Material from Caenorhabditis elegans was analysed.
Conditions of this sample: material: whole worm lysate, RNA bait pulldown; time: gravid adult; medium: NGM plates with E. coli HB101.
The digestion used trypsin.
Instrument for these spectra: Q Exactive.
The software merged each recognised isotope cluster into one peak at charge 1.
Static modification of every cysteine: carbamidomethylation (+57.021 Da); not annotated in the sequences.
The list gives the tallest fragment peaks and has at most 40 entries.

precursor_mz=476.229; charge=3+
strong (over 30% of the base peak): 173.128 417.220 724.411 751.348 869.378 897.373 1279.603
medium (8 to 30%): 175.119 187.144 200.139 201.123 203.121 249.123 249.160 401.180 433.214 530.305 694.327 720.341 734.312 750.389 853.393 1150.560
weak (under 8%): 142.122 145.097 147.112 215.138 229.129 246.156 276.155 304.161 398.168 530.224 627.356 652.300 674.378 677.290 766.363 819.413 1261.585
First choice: FEERN(deam)GYIGNAR (fairly confident)
Formula: C61H91N19O21; Bonds covered: 9 of 11; Protein match: Pre-mRNA-splicing factor Syf1/CRNKL1-like C-terminal HAT-repeats domain-containing protein (syf-3, A9D4S6); Protein positions: 230-241; Organism: Caenorhabditis elegans; Neutral mass: 1425.665 Da; Stretches of unproven order: E3-R4, G9-N10
Interpreted peaks: 175.119 y1 +R | 246.156 y2 +A | 417.220 y4 +GN | 530.305 y5 +I | 750.389 y7 +GY | 433.214 y8^2 +N(deam) | 1150.560 y10 +ER | 1279.603 y11 +E | 677.290 b5 | 734.312 b6 +G | 897.373 b7 +Y | 229.129 y2-17 | 1261.585 y11-18 | 249.123 a2 | 869.378 a7 | 401.180 int. ERN(deam) | 530.224 int. EERN(deam)